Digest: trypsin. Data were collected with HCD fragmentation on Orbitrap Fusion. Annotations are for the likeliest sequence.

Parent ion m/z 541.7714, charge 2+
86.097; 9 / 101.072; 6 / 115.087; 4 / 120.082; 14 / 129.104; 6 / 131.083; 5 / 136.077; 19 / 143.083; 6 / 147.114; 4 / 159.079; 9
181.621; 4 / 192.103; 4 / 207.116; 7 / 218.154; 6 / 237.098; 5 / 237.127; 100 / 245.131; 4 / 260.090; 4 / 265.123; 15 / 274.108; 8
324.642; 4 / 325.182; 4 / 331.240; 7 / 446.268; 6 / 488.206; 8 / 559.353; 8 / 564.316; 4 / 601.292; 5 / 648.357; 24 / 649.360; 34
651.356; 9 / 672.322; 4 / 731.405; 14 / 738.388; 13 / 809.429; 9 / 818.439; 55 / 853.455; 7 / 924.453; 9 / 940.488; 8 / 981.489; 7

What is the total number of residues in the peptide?
Its length is 10 residues.

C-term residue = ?
Lysine, K.

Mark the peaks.
  147.114 y1+
  218.154 y2+
  331.240 y3+
  446.268 y4+
  559.353 y5+
  731.405 y7+
  818.439 y8+
  265.123 b2+
  129.104 y1-H2O+
  237.127 a2+
  260.090 internal SGD
  86.097 Imm-L/I
  136.077 Imm-Y

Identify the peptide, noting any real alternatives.
TYSGDLDLAK
Conf.: confident

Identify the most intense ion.
The peak at m/z 237.127 comes from a2+, that is, the first 2 residues (TY), charge 1+, minus CO.

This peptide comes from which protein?
Uncharacterized protein (At3g53560, A0A384KTJ9), residues 223 to 232 (not unique: other genes encoding it, 2).